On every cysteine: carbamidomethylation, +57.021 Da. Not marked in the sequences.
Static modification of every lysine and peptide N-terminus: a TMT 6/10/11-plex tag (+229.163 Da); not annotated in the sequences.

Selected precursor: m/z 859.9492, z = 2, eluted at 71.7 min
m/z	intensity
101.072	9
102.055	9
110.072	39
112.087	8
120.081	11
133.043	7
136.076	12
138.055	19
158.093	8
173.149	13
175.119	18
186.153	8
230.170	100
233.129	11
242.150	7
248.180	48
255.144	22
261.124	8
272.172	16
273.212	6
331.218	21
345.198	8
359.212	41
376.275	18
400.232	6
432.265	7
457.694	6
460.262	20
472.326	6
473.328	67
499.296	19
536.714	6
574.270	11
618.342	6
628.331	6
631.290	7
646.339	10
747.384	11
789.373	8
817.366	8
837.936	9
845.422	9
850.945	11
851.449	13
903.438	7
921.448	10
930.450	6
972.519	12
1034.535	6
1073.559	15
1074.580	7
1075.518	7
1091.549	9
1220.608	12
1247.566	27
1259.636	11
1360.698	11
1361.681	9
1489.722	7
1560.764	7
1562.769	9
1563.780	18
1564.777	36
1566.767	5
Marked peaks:
  101.07 imm(Q)
  102.06 imm(E)
  112.09 imm(R-NH3)
  158.09 y1-NH3
  175.12 y1
  230.17 whole tag
  255.14 y2-NH3
  272.17 y2
  331.22 a1
  359.21 b1
  400.23 y3
  432.27 a2
  460.26 b2
  499.30 y4
  618.34 a3
  628.33 y5
  646.34 b3
  747.38 b4
  850.95 p-H2O²⁺
  851.45 p-NH3²⁺
  903.44 b6-H2O
  921.45 b6
  972.52 y9
  1034.54 b7
  1073.56 y10
  1091.55 b8
  1220.61 b9
  1259.64 y11
  1360.70 y12
Suggested sequence: ETWTSSIGEVQPR - 99%
Mods: only the fixed ones | Formula: C72[13C]4H120N19[15N]O25 | Precursor error: +0.0 ppm | Matched intensity: 48% | Bonds covered: 11 of 12 | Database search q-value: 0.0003 | Source protein: Prothrombin (F2, A0A8C0SEK6) | Position in protein: 523-535 | Species: Canis lupus

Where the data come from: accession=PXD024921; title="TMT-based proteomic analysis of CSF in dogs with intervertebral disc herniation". The specimen is from Canis lupus familiaris. The study profiles cerebrospinal fluid proteins in dogs with intervertebral disc herniation and in healthy control dogs, to find disease-related proteins and pathways. Nine affected and six healthy dogs were labelled with TMT 10-plex across two multiplexed experiments, each including a pooled internal standard. Metabolomics was done separately. The digestion used trypsin. MS instrument: Q Exactive Plus.